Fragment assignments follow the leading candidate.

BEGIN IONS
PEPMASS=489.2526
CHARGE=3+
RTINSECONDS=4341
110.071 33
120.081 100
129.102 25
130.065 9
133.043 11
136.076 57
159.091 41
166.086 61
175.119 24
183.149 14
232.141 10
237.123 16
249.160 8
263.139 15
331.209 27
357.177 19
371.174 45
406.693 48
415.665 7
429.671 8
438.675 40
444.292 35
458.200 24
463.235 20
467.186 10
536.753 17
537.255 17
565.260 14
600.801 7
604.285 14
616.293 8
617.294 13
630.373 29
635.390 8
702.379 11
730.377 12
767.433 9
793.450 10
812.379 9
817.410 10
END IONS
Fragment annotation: imm Y = 136.076, imm W = 159.091, y4 = 444.292, y5 = 630.373, y3 = 331.209, y1 = 175.119, internal-YWL = 463.235, y2 = 232.141
Candidate: GKGAEETYWLVGR
Certainty: secure, 99%
Modified residues: none
Molecular formula: C66H100N18O20
Mass error: -0.1 ppm
Matched intensity: 27%
Bond coverage: 5 of 12
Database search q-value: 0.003
From protein: Retinal guanylyl cyclase 1 (GUCY2D, P55203)
Taxon: Bos taurus
Measured neutral mass: 1464.736 Da
Stretches of unproven order: G1-Y8

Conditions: Sample: Bos taurus. The sample: material: rod outer segment membranes. Cleavage enzyme: trypsin. The instrument was Orbitrap Exploris 480, and the fragmentation method was HCD.